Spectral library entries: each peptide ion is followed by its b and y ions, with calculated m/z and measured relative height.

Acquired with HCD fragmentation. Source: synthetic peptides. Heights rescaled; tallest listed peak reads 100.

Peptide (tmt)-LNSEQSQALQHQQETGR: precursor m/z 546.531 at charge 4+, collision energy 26
175.119 4 y(1)
232.140 3 y(2)
333.188 10 y(3)
359.678 3 y(6)^2+
428.207 18 y(7)^2+
462.231 13 y(4)
492.236 13 y(8)^2+
548.778 32 y(9)^2+
584.297 85 y(10)^2+
590.289 12 y(5)
648.326 28 y(11)^2+
673.372 6 b(4)
691.842 100 y(12)^2+
718.348 12 y(6)
733.383 4 b(11)^2+
755.871 4 y(13)^2+
801.430 10 b(5)
855.407 16 y(7)
888.462 7 b(6)
983.465 5 y(8)

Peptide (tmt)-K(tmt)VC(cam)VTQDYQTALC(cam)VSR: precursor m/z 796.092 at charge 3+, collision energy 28
523.825 33 b(5)^2+
645.368 100 b(7)^2+
726.900 33 b(8)^2+
790.929 33 b(9)^2+
806.419 33 y(7)
1097.541 33 y(9)

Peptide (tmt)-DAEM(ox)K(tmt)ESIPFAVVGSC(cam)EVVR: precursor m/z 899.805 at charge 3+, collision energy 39
175.119 51 y(1)
274.187 7 y(2)
345.197 40 b(1)
373.256 19 y(3)
416.234 22 b(2)
502.298 8 y(4)
525.289 3 b(5)^2+
545.277 32 b(3)
589.810 15 b(6)^2+
611.816 3 y(11)^2+
633.326 39 b(7)^2+
662.329 7 y(5)
689.868 24 b(8)^2+
738.394 3 b(9)^2+
749.361 8 y(6)
806.383 40 y(7)
811.929 7 b(10)^2+
847.447 11 b(11)^2+
896.981 4 b(12)^2+
905.451 38 y(8)
1003.551 4 y(16)^2+
1004.519 22 y(9)
1018.542 1 b(15)^2+
1075.556 24 y(10)
1178.613 1 b(6)
1222.625 12 y(11)
1319.678 100 y(12)
1432.762 7 y(13)
1519.794 7 y(14)
1648.836 3 y(15)